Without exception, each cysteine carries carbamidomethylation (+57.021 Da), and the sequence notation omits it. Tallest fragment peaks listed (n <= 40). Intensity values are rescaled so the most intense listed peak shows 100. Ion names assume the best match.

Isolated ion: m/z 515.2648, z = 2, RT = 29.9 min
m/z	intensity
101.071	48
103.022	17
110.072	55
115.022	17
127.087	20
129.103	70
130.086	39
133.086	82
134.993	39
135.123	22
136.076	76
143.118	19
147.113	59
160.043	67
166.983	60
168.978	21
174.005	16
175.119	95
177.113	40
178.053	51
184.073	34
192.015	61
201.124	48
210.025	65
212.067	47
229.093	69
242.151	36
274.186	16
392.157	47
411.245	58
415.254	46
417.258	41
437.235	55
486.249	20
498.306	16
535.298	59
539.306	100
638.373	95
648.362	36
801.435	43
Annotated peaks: 175.119 = y1 | 274.186 = y2 | 411.245 = y3 | 539.306 = y4 | 638.373 = y5 | 801.435 = y6 | 229.093 = b2 | 392.157 = b3 | 212.067 = b2-NH3 | 101.071 = immonium Q | 110.072 = immonium H | 136.076 = immonium Y
Leading candidate: NNYVQHVR
How sure: 0.99
Modifications: none
Molecular formula: C44H68N16O13
Calculated mass: 1028.5152 Da
Bond coverage: 6 of 7
Source protein: RE1-silencing transcription factor (Rest, Q8VIG1)
Position in protein: 284-291
Taxon: Mus musculus

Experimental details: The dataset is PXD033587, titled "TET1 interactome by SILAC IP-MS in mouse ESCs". Species: Mus musculus. Sample details: material: embryonic stem cells; silac mix: Tet1 FLAG IP (light) vs empty vector IP (heavy). Digested with trypsin. The spectra come from LTQ Orbitrap Velos, and fragmentation was by HCD.